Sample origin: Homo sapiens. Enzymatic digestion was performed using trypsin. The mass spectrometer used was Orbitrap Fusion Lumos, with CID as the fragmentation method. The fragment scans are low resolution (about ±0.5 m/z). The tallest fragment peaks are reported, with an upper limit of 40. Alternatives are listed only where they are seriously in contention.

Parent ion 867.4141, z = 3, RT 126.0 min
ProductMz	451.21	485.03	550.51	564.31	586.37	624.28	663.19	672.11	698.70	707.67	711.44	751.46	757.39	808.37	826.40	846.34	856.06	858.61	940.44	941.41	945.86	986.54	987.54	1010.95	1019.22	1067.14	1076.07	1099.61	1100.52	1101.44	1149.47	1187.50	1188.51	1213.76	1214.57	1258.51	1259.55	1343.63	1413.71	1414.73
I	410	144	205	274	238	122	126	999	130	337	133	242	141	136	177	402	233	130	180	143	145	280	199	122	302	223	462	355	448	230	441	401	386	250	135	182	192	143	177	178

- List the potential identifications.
  [+229.1629]-NLEGNTQLNEASC[+57.0215]NDFLFER 99%

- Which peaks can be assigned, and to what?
  y3 = 451.21, b8(2+) or y8(2+) = 550.51, y4 = 564.31, b3 = 586.37, b10(2+) = 672.11, b11(2+) = 707.67, y5 = 711.44, y12(2+) = 751.46, b5 = 757.39, y6 = 826.40, y7 = 940.44, b15(2+) = 945.86, b7 = 986.54, b7 13C = 987.54, b16(2+) = 1019.22, b8 = 1099.61, y8 = 1100.52, y8 13C = 1101.44, b18(2+) = 1149.47, y9 = 1187.50, b19(2+) or b9 = 1213.76, y10 = 1258.51, b11 = 1413.71, b11 13C = 1414.73

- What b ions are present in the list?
  b3, b5, b7, b8, b10, b11, b15, b16 and b18.

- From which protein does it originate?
  Protein PRR14L (PRR14L, Q5THK1), residues 550 to 569.